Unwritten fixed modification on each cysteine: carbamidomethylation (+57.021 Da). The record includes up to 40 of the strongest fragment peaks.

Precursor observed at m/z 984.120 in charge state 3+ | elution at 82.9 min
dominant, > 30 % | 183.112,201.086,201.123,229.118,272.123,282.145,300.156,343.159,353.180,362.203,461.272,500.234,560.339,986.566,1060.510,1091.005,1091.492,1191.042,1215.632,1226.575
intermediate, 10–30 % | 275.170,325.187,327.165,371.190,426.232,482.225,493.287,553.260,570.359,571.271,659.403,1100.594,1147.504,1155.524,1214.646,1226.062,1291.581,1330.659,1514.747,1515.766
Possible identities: {"EVAAEAAQGEVCQAANDNDPTQVVVSGAK + a sodium ion in place of a proton (+21.982 Da) (site open)": "high, 90%"}
Observed mass: 2949.338 Da
Peak assignments:
int. AE: 201.086
a2: 201.123
b2: 229.118
int. AAE: 272.123
y3: 275.170
b3-H2O: 282.145
b3: 300.156
int. PTQ: 327.165
int. AAEA: 343.159
b4-H2O: 353.180
y4: 362.203
b4: 371.190
int. PTQV: 426.232
y5: 461.272
b5-H2O: 482.225
y10++: 493.287
b5: 500.234
b6-H2O: 553.260
y6: 560.339
b6: 571.271
y7: 659.403
y21++: 1091.005
y11: 1100.594
y12: 1214.646
y24++: 1226.062
y15: 1514.747

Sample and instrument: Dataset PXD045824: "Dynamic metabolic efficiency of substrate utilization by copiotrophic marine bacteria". The study covers Alteromonas macleodii and Ruegeria pomeroyi DSS-3. Sample conditions: strain: DSS-3; material: cells; medium: acetate. The protease here was trypsin. Instrument = Orbitrap Fusion.